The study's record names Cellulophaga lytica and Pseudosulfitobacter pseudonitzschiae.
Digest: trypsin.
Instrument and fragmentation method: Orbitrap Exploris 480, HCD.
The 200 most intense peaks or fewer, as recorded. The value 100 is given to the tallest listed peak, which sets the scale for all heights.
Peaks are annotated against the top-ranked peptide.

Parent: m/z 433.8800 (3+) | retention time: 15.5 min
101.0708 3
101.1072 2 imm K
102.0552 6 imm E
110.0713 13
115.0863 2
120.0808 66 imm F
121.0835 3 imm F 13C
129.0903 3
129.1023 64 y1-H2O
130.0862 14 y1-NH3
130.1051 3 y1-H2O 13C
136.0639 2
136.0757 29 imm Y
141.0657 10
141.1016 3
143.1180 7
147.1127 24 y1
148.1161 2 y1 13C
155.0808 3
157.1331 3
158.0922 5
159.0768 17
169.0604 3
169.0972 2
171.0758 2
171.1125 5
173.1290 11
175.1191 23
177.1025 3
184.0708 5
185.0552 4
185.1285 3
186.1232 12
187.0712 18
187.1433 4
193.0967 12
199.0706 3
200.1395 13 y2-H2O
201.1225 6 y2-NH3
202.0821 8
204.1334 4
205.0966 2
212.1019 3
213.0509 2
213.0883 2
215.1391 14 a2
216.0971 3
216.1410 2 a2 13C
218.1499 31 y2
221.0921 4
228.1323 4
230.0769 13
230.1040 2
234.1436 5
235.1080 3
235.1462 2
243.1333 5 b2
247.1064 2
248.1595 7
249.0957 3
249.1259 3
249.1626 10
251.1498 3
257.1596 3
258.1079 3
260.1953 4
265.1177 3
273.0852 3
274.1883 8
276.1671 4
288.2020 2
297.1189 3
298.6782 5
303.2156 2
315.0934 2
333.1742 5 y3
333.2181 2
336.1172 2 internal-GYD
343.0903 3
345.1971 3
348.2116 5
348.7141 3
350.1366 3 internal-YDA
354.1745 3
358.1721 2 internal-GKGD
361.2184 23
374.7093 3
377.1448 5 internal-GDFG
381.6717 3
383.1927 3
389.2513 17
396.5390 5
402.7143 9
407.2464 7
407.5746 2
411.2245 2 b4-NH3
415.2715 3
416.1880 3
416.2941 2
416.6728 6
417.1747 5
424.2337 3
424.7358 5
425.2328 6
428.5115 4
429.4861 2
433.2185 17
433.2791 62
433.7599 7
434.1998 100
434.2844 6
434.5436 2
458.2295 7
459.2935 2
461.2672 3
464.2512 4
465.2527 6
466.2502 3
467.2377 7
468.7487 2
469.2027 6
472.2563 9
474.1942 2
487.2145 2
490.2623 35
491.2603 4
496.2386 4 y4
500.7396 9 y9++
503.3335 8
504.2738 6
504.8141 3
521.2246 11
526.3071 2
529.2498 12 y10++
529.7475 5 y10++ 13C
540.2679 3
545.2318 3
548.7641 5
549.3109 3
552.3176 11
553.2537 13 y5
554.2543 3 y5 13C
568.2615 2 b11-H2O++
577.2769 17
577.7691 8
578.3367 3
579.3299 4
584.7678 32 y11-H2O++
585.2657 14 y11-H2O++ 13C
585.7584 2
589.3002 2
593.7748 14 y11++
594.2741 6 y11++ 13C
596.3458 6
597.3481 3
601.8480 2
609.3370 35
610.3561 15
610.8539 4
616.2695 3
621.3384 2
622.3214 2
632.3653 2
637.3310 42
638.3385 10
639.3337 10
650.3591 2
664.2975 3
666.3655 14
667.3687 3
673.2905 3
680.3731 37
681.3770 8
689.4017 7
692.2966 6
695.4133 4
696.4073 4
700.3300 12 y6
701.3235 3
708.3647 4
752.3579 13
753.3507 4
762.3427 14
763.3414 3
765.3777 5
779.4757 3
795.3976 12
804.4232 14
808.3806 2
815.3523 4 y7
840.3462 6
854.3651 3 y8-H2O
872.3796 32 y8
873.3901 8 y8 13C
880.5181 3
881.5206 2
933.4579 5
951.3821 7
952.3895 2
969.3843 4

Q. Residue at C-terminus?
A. K (lysine).

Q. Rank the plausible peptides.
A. IEGKGDFGYDAK
ID confidence: high, 99%

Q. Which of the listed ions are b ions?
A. b2.